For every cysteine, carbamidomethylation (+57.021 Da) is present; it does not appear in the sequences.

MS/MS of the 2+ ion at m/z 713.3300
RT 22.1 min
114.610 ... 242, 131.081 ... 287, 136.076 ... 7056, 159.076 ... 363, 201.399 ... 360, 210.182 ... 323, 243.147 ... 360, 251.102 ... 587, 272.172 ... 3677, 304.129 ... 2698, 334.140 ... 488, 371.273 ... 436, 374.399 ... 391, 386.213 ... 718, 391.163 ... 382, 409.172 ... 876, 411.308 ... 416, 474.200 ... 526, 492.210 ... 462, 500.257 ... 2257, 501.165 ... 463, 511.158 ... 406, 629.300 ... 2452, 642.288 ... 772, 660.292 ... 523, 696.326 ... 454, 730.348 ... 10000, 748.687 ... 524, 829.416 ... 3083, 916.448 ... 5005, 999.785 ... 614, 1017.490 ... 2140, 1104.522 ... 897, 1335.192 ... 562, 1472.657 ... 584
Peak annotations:
272.172 y2
386.213 y3
500.257 y4
629.300 y5
730.348 y6
829.416 y7
916.448 y8
1017.490 y9
1104.522 y10
159.076 b2
409.172 b4
696.326 b7
304.129 b3-H2O
391.163 b4-H2O
492.210 b5-H2O
131.081 a2
251.102 internal SY
136.076 imm(Y)
Best candidate: ASYSTSVTENNPR - confident
Mods: none
Molecular formula: C58H92N18O24
Intensity explained: 84%
Protein match: Protocadherin gamma-A5 (PCDHGA5, Q9Y5G8)
Location: 455-467
Organism: Homo sapiens
Precursor neutral mass: 1424.645 Da
Order not fixed by the main ion series: A1-S2, P12-R13

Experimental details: Derived from Homo sapiens. Ion dissociation was performed by HCD.